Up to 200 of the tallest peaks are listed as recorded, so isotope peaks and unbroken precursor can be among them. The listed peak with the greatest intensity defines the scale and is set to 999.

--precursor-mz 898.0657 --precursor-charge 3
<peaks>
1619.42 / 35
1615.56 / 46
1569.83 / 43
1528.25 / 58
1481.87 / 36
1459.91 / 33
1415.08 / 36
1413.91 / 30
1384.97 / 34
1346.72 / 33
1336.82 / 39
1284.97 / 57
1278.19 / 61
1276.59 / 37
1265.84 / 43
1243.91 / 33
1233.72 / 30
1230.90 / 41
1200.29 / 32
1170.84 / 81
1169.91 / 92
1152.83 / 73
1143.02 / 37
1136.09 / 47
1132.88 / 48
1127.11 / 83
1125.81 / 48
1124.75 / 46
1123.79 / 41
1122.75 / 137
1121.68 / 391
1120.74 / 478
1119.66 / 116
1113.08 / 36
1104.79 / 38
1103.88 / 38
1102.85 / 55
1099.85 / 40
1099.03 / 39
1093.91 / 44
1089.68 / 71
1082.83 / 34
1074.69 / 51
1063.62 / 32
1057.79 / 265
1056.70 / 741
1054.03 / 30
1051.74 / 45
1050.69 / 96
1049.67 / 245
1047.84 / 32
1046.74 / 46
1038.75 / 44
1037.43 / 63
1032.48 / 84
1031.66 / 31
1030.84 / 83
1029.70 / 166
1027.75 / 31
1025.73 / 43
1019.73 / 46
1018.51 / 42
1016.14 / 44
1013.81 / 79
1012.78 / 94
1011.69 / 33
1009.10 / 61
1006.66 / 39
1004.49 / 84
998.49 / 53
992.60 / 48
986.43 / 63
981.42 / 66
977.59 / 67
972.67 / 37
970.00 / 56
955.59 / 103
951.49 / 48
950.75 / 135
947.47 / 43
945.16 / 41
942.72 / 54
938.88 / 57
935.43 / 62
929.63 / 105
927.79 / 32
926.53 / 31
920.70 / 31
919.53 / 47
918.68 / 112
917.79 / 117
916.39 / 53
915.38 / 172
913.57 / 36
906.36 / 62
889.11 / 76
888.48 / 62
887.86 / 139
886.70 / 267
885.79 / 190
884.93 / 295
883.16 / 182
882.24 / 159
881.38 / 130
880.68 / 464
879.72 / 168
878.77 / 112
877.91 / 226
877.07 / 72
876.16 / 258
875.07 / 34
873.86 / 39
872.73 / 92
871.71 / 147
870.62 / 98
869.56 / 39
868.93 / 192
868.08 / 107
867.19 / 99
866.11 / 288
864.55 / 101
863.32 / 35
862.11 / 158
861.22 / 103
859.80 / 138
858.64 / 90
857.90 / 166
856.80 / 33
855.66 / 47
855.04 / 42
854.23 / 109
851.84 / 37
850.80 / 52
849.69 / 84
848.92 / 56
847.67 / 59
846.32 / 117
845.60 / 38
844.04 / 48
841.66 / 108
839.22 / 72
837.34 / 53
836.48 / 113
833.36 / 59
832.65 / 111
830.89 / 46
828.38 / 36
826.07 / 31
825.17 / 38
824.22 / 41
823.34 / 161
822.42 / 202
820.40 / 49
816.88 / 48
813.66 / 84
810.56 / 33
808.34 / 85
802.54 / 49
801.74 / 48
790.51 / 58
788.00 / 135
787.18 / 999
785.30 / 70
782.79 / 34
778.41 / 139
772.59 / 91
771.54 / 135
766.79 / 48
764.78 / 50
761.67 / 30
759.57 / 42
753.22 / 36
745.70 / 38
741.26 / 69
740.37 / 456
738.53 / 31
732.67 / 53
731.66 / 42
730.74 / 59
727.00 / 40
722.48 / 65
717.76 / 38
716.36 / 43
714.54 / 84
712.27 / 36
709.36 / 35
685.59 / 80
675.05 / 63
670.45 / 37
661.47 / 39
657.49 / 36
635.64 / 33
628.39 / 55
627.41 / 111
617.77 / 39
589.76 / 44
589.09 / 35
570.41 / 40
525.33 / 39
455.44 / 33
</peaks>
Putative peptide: MYQGGGGAAAGGAAPGGGAGFGGGSGGSDGPGPK
Confidence: 0.90
Close rivals: none in contention
Modified residues: none | Molecular formula: C111H166N36O41S | Monoisotopic mass: 2691.1732 Da | Error: +0.8 ppm | Share of listed intensity explained: 27% | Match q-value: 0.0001 | Protein match: Uncharacterized protein (SELMODRAFT_125427, D8SUZ7) | Position in protein: 614-647 | Taxon: Selaginella moellendorffii | Measured neutral mass: 2691.175 Da | Residues whose order the peaks leave open: M1-A8, G12-A13, P15-A19, G20-F21, G27-S28, G30-K34
What each peak is: 455.44 (y5), 570.41 (y6), 714.54 (y8), 722.48 (b8), 771.54 (y9), 787.18 (y20++), 822.42 (y21++), 832.65 (b21++), 858.64 (y10), 861.22 (b22++), 864.55 (b10), 880.68 (b23-H2O++), 886.70 (y23++), 915.38 (y24++ or y11), 950.75 (y25++), 955.59 (y12-NH3), 972.67 (y12), 1029.70 (y13), 1030.84 (y13 isotope), 1049.67 (b13), 1050.69 (b13 isotope), 1119.66 (b29++), 1120.74 (b14), 1121.68 (b14 isotope), 1233.72 (y15), 1459.91 (b19)

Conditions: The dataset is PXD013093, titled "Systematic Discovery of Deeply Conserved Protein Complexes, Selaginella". The specimen is from Selaginella moellendorffii. Sample details: run type: fraction series; material: green tissue; extract: native protein extract, size exclusion chromatography; fraction: SEC fraction 26. Protein cleavage by trypsin. The instrument in this experiment was Orbitrap Fusion Lumos. MS2 resolution: low (0.5 m/z tolerance).